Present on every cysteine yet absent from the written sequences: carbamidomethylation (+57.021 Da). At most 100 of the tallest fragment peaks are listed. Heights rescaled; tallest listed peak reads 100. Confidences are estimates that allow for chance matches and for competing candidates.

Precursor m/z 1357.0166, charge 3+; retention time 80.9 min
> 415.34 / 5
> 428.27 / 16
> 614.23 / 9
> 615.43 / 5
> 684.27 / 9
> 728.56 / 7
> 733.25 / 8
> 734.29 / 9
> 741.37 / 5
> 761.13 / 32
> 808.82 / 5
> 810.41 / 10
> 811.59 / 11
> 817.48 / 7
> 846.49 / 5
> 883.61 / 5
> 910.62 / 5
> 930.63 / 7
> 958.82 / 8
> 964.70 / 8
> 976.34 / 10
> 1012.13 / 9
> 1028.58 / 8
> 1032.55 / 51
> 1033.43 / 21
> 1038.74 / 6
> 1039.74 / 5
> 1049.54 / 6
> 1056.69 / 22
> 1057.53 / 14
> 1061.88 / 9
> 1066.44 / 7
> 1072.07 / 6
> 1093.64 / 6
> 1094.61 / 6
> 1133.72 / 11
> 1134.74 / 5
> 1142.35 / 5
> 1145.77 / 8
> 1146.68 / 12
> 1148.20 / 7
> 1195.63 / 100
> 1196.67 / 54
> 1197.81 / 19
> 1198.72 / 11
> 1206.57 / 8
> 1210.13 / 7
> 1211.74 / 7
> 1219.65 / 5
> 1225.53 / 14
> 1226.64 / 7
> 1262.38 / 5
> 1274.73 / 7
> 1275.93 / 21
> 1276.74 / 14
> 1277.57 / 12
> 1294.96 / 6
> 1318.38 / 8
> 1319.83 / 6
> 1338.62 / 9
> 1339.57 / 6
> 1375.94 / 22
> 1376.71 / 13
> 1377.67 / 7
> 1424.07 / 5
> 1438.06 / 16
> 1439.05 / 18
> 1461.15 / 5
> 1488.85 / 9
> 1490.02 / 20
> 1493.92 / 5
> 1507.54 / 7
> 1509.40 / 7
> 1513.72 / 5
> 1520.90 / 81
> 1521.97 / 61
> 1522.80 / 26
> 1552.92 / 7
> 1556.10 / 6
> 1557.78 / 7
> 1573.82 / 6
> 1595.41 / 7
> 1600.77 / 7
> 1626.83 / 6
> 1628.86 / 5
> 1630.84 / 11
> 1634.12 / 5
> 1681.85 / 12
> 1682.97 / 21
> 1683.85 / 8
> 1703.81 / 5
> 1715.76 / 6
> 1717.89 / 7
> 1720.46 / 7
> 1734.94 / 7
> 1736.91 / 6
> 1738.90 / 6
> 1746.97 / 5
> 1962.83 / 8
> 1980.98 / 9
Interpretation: GVVPDENVFVCTGQAYADVVSDILPEVPGSNILGEPVGR - strong, 90%
Modifications: only the fixed ones | Formula: C179H282N46O60S | Error: +3.2 ppm | Cleavages seen: 9 of 38 | Source protein: Mannose-1-phosphate guanylyltransferase (H641_06955, U1EWD7) | Neutral mass: 4068.028 Da
Fragment matches: 428.27 y4, 614.23 y6, 761.13 y15++, 810.41 b8, 817.48 y16++, 1028.58 a10, 1056.69 b10, 1057.53 b10 isotope, 1195.63 y12, 1196.67 y12 isotope, 1438.06 b27++, 1507.54 y29++, 1520.90 y15, 1521.97 y15 isotope, 1573.82 b15, 1634.12 y16, 1746.97 y17

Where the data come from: In terms of species, the sample is from Cutibacterium granulosum DSM 20700. Peptides were generated by digestion with trypsin. Instrument: Orbitrap Fusion Lumos, CID. Expect fragment mass errors of up to 0.5 m/z.